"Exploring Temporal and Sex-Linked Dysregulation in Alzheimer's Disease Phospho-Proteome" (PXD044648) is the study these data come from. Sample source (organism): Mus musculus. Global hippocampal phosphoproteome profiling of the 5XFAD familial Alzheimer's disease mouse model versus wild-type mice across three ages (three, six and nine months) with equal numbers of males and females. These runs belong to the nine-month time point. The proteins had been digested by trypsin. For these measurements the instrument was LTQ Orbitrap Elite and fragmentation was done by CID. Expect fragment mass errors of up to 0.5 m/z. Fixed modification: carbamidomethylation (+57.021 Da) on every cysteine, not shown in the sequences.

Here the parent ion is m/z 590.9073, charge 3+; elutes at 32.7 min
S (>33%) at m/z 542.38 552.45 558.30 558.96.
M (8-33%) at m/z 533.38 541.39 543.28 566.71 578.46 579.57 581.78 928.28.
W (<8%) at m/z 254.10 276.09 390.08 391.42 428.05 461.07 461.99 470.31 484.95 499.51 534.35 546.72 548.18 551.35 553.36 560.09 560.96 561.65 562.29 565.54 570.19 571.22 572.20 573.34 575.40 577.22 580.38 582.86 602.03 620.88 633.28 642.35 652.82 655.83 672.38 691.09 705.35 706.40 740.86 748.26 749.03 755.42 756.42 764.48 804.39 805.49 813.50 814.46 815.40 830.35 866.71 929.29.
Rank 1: ERAAGGGGGS(+79.97)GEDEAQSR (0.98)
Calculated monoisotopic mass: 1769.6966 Da
Share of listed intensity explained: 18%
Bonds covered: 2 of 17
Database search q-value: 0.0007
Organism: Mus musculus
Precursor neutral mass: 1769.700 Da
Order taken from the database: E1-A4, G5-E12, D13-R18
Identified fragments:
b12-H3PO4++: 484.95
b6 or b13-H3PO4++: 542.38
y12-H3PO4++: 566.71
b15-H3PO4++: 642.35
y14++: 672.38
y6: 705.35